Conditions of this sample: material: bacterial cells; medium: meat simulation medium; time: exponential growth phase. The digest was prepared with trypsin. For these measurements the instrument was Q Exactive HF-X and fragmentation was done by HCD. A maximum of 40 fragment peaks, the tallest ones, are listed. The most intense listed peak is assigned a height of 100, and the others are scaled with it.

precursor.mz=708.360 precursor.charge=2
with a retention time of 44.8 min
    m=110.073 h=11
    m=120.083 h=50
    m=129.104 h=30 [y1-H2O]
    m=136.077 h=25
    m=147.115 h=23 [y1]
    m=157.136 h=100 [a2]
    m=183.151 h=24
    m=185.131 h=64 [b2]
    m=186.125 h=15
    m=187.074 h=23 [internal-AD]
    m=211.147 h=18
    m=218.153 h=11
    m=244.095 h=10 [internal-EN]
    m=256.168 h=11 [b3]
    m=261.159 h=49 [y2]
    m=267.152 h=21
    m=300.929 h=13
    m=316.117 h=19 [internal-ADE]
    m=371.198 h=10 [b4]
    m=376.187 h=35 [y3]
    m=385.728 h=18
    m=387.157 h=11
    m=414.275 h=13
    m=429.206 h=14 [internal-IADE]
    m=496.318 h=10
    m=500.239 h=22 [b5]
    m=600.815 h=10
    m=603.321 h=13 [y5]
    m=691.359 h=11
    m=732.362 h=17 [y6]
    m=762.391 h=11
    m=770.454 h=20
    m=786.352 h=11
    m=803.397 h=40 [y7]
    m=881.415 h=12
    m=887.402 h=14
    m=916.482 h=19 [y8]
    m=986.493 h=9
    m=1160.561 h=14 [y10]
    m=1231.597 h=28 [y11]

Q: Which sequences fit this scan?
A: AIADEIAENIN[Deamidated]NK
Estimated confidence: fairly high

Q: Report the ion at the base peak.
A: The peak at m/z 157.136 comes from a2, that is, the first 2 residues (AI), charge 1+, minus CO.

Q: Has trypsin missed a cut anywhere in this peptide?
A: No missed sites.

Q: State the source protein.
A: UDP-N-acetylmuramyl-tripeptide synthetase (murE, A0ABS7V3T1, Leuconostoc gelidum), residues 420 to 432 (other genes whose proteins hold it: 2).

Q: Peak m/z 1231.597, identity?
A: The annotation at m/z 1231.597 is y11, which stands for the last 11 residues (ADEIAENINNK), charge 1+.